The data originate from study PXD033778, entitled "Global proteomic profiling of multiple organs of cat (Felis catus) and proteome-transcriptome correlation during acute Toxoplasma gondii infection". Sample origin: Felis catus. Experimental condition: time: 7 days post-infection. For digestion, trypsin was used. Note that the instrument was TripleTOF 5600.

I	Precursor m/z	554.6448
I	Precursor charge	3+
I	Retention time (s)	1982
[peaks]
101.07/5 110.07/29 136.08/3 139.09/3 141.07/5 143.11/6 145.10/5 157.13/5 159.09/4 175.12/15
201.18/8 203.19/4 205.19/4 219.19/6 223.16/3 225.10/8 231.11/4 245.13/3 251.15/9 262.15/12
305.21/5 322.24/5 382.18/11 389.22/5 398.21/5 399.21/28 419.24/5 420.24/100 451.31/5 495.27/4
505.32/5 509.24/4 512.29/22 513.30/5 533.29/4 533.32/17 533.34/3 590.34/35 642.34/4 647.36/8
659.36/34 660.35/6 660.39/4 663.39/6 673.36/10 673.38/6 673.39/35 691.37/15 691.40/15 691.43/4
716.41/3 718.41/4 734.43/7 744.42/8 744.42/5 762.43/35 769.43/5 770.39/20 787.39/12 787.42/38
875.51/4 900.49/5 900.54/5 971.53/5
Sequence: [iTRAQ8plex]-DIGTAIQFLHSR (99%)
Monoisotopic mass: 1660.9204 Da; Precursor error: -4.7 ppm; Cleavages seen: 11 of 11; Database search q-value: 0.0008; Protein match: non-specific serine/threonine protein kinase (MAPKAPK3, A0ABI8AMZ3); Position in protein: 151-162; Organism: Felis catus; Neutral mass: 1660.913 Da; Order taken from the database: none
Identified fragments: immonium H = 110.07, y1+ = 175.12, y2-NH3+ = 245.13, y2+ = 262.15, y3-NH3+ = 382.18, IQF internal = 389.22, FLH internal = 398.21, y3+ = 399.21, b1+ = 420.24, y4-NH3+ = 495.27, a2+ = 505.32, y4+ = 512.29, b2+ = 533.32, b3+ = 590.34, y5-NH3+ = 642.34, y5+ = 659.36, b4-H2O+ = 673.38, b4+ = 691.40, a5+ = 734.43, b11++ = 744.42, b5+ = 762.43, y6-NH3+ = 770.39, y6+ = 787.42, b6+ = 875.51, y7+ = 900.49, y8+ = 971.53